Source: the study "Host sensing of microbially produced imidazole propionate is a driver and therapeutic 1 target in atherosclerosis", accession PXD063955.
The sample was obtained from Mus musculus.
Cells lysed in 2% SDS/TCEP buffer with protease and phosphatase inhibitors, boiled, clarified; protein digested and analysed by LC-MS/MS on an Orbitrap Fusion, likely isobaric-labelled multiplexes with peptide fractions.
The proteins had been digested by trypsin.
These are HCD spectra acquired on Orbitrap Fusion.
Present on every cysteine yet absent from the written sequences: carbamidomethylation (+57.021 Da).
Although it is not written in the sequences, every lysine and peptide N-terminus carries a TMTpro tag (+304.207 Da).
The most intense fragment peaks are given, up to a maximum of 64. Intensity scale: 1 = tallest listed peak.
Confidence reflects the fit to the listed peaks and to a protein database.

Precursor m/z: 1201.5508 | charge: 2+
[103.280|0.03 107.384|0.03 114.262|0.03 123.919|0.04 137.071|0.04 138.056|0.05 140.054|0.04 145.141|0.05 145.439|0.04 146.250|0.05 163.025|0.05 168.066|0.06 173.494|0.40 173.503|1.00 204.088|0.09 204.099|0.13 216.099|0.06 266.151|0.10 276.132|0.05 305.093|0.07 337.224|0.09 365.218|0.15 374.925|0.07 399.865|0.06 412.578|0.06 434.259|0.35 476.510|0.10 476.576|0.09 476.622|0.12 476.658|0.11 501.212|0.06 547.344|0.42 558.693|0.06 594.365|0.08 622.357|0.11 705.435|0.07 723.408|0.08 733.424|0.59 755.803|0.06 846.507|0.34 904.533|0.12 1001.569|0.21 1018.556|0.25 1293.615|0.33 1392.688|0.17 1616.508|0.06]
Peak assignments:
* 204.099 = y2 +AN
* 434.259 = b1 +E
* 547.344 = b2 +L
* 733.424 = b3 +W
* 846.507 = b4 +L
* 1018.556 = b6 +GD
* 1293.615 = b8 +CD
* 1392.688 = b9 +V
* 705.435 = a3
* 216.099 = internal TN
* 305.093 = internal SGC
Likeliest peptide: ELWLGDCDVTNSGCSSLAN (high)
Chemical formula: C93[13C]7H157N25[15N]2O37S2 | Calculated mass: 2401.0851 Da | Precursor mass error: +0.8 ppm | Share of listed intensity explained: 42% | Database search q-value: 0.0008 | Species: Mus musculus | Precursor neutral mass: 2401.087 Da | Specificity: one end was not made by the enzyme